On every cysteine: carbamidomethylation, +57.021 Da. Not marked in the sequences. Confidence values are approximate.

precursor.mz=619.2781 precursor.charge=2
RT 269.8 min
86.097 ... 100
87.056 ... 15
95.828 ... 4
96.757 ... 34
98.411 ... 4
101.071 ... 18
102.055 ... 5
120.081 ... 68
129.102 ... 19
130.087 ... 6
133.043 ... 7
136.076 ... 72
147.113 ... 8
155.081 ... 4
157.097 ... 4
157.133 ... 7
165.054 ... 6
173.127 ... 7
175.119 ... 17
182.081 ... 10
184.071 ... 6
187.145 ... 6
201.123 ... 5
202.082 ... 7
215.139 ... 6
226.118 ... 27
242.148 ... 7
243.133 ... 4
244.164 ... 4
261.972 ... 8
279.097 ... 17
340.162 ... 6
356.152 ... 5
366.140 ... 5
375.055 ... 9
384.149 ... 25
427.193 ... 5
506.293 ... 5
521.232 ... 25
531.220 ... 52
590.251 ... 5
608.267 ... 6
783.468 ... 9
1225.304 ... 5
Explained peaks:
y1 182.081
y4 521.232
y5 608.267
b4 384.149
b5 531.220
y2-NH3 279.097
y5-H2O 590.251
b4-H2O 366.140
a2 155.081
internal SN-H2O 184.071
internal SN 202.082
internal PQ 226.118
internal PQN 340.162
internal SPQN 427.193
immonium N 87.056
immonium Q 101.071
immonium F 120.081
immonium Y 136.076
Top candidate: (pyro)-QASNFVSPQNY (0.99)
PTMs: cyclisation to pyroglutamate on the N-terminus
Formula: C55H76N14O19
Theoretical neutral mass: 1236.5411 Da
Precursor error: +0.4 ppm
Backbone bonds with an ion: 5 of 10

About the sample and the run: Material from Trichoplax sp. H2 was analysed. The sample: material: whole animals. Proteolysis: trypsin. Fragmentation was carried out by HCD, with Q Exactive as the instrument.